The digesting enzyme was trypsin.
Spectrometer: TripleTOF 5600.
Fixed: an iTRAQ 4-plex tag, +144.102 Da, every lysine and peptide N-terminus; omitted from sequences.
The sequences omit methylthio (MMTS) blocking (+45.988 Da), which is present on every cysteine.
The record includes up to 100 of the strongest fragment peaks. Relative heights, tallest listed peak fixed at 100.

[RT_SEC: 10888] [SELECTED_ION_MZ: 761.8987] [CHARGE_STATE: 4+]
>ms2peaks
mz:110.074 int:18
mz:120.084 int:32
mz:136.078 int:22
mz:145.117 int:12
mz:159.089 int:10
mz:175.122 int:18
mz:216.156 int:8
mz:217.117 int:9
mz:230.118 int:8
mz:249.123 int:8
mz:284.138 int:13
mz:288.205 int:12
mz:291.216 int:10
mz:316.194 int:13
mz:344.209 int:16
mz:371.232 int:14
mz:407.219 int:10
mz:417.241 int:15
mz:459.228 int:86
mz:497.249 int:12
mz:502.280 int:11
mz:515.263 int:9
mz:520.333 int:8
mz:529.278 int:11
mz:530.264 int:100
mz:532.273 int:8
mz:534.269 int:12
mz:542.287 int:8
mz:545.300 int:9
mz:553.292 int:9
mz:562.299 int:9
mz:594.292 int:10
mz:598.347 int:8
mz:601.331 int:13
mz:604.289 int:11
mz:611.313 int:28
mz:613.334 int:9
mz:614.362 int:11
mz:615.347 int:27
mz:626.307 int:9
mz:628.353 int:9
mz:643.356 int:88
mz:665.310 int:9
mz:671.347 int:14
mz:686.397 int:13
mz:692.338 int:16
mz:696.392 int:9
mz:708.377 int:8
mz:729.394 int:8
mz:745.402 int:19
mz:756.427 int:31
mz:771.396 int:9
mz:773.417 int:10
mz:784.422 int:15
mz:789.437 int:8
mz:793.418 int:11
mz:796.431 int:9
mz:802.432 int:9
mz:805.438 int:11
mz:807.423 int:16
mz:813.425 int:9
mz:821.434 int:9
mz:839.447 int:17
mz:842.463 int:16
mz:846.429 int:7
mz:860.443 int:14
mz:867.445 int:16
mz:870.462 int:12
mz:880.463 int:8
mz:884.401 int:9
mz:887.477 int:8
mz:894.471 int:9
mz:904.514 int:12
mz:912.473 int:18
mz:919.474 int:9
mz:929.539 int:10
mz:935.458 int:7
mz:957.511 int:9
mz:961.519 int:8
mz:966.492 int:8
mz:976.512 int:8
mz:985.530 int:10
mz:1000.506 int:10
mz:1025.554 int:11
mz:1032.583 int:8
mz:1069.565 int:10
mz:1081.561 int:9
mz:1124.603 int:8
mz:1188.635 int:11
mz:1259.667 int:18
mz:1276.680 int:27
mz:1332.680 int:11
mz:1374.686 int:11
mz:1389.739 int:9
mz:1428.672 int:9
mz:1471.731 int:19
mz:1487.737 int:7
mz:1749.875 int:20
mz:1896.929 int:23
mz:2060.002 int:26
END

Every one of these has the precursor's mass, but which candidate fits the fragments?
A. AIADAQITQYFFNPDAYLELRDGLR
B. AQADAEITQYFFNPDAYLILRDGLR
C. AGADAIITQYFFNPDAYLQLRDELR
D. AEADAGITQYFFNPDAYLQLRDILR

C, peptide AGADAIITQYFFNPDAYLQLRDELR. b and y ions matched to peaks: 2 for A, 4 for B, 14 for C and 2 for D.

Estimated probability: 99%
Labelled peaks: imm(F) at 120.084, imm(Y) at 136.078, y_1 at 175.122, y_2 at 288.205, b_3 at 344.209, y_3 at 417.241, b_4 at 459.228, b_5 at 530.264, y_4 at 532.273, b_6 at 643.356, y_5-NH3 at 671.347, b_7 at 756.427, y_6-NH3 at 784.422, y_7-NH3 at 912.473, b_9 at 985.530, y_8-NH3 at 1025.554, y_9-NH3 at 1188.635, y_10-NH3 at 1259.667, y_10 at 1276.680, y_11-NH3 at 1374.686, y_12-NH3 at 1471.731, y_14 at 1749.875, y_15 at 1896.929, y_16 at 2060.002